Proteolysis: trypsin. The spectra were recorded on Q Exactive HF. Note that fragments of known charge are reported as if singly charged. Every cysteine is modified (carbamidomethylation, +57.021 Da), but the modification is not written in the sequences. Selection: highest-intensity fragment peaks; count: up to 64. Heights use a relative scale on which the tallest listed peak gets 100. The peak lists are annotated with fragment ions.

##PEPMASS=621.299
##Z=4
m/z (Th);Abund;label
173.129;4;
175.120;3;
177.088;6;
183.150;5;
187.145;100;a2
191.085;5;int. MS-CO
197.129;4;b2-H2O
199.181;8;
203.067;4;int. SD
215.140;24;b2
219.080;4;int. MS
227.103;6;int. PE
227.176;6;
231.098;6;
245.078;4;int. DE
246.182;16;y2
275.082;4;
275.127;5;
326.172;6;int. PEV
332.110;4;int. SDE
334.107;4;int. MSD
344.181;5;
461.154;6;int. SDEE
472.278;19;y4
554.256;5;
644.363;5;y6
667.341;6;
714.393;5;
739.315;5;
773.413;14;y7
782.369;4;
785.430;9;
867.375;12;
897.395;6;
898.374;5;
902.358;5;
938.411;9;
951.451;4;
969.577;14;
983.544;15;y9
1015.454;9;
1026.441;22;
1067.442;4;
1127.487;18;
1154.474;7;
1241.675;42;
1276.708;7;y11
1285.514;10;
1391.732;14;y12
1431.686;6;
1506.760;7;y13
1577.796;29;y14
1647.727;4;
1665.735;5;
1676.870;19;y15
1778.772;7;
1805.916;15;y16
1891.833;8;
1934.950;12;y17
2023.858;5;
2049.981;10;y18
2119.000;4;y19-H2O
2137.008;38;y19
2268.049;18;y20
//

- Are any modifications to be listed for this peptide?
  No, none.

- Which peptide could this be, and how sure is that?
  TLMSDEEVADDRHPIEATPEVK
Estimated confidence: 0.99
Other contenders: none

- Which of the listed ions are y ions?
  y2, y4, y6, y7, y9, y11, y12, y13, y14, y15, y16, y17, y18, y19 and y20.

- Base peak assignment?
  Peak at m/z 187.145, assigned a2: the first 2 residues (TL), charge 1+, minus CO.